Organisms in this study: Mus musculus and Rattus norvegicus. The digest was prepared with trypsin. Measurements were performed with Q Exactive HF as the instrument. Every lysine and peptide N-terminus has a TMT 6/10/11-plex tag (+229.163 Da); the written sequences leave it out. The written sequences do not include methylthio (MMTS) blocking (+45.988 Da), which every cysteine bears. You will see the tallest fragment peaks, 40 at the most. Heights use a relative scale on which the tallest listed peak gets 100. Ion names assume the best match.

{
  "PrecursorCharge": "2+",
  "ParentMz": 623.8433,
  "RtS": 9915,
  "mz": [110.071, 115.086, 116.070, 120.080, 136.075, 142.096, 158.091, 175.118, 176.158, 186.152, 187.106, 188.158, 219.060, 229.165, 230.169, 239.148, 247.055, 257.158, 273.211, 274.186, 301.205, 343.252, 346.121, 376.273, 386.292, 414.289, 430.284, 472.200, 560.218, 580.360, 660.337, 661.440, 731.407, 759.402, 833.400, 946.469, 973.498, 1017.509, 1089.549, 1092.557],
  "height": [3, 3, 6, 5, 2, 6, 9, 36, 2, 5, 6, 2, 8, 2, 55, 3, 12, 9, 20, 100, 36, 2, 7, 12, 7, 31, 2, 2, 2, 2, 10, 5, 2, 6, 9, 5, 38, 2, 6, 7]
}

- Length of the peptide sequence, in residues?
  Length: 9 residues.

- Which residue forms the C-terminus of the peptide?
  Arginine [R].

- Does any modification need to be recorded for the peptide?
  No.

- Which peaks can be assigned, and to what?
  158.091 y1-NH3 | 175.118 y1 | 219.060 int. PC-CO | 230.169 tag ion | 247.055 int. PC | 257.158 y2-NH3 | 273.211 a1 | 274.186 y2 | 301.205 b1 | 346.121 int. PCV | 386.292 a2 | 414.289 b2 | 560.218 int. PCVVD | 660.337 b4 | 731.407 a5 | 759.402 b5 | 833.400 y7 | 973.498 b7

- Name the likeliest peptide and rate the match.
  ALPCVVDVR (secure)